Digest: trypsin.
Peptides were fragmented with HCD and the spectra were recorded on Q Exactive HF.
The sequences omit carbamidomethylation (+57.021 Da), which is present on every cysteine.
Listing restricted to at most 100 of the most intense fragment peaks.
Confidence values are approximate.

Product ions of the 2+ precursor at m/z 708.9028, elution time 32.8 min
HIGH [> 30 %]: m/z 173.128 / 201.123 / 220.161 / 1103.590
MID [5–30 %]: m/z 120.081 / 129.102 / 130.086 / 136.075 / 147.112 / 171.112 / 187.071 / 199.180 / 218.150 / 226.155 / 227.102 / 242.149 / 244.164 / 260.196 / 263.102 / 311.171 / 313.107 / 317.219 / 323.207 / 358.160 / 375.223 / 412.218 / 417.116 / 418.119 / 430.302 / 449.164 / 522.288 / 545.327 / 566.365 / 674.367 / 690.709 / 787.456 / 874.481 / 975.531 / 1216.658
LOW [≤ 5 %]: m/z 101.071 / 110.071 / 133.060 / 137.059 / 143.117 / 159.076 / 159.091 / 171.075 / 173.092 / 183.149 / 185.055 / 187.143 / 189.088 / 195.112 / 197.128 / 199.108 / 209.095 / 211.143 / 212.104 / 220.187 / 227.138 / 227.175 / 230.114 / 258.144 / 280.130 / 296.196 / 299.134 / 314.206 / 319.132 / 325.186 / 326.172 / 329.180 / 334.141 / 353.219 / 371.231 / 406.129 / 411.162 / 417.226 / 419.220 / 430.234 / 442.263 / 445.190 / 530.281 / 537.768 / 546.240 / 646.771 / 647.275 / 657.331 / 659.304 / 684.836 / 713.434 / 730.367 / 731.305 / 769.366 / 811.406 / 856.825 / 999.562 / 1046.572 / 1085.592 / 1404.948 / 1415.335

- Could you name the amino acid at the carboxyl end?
  Lysine, K.

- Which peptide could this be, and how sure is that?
  SIIGATSIEDLVAK, probability 99%

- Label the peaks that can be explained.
  y1-H2O	129.10
y1-NH3	130.09
IG-CO internal	143.12
y1	147.11
TS-H2O internal	171.08
IG internal	171.11
AT internal	173.09
a2	173.13
TS internal	189.09
II-CO internal	199.18
b2	201.12
GAT-H2O internal	212.10
y2	218.15
II internal	227.18
GAT internal	230.11
IGA internal	242.15
b3-H2O	296.20
b3	314.21
y3	317.22
b4-H2O	353.22
IED internal	358.16
b4	371.23
y4	430.30
b5	442.26
SIED internal	445.19
y5	545.33
y6	674.37
y7	787.46
y8	874.48
y9	975.53
y10	1046.57
y11-H2O	1085.59
y11	1103.59
y12	1216.66

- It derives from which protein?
  6-phosphogluconate dehydrogenase, decarboxylating 2 (GND2, P53319), residues 53 to 66.

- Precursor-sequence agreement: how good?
  Against the calculated m/z of 708.9009, the error is +2.7 ppm.

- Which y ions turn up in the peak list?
  y1, y2, y3, y4, y5, y6, y7, y8, y9, y10, y11 and y12.